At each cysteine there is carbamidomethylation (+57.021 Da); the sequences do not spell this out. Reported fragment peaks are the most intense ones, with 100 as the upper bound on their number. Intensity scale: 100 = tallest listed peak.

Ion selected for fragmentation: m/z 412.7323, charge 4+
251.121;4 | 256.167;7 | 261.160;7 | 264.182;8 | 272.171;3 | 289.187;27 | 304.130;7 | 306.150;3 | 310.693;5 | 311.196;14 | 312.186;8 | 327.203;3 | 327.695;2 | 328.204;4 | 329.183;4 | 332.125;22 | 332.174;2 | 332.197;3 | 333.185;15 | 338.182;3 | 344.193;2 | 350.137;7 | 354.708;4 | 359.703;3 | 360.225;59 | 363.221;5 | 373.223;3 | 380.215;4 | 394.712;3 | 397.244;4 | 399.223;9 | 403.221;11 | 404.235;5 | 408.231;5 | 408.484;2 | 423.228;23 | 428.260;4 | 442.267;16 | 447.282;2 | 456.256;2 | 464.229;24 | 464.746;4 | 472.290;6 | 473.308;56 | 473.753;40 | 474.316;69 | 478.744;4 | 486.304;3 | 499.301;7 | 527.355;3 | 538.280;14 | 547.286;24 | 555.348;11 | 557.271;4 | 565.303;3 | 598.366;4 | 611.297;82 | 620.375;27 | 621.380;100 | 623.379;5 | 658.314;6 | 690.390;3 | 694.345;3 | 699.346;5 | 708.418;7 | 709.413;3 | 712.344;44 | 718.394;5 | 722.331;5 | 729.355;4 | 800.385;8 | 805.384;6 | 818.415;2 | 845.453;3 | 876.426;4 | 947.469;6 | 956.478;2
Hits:
1. AKELIFTGDRIDAAK (very high, 99%)
Modifications: none
Chemical formula: C73H122N20O23
Share of listed intensity explained: 19%
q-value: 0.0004
Measured neutral mass: 1646.900 Da
Stretches of unproven order: A1-E3, G8-D12, A13-K15
Annotated peaks: y3+ = 289.19, b3+ = 329.18, prec-H2O++++ = 408.23, prec-H2O++++ isotope = 408.48, y8++ = 423.23, b4+ = 442.27, y9-H2O++ = 464.75, y9++ = 473.75, a5+ = 527.36, y10-H2O++ = 538.28, y10++ = 547.29, b5+ = 555.35, y8+ = 845.45

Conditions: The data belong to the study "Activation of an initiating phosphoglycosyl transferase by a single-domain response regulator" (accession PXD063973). In terms of species, the sample is from Myxococcus xanthus DK 1622. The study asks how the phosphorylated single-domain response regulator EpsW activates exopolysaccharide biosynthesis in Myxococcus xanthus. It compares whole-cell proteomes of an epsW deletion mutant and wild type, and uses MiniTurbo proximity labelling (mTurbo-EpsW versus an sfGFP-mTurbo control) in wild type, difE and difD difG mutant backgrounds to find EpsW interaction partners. Experimental condition: strain: DK1622 background; material: cells. Digest: trypsin. Spectra were recorded on Orbitrap Exploris 480 using HCD fragmentation.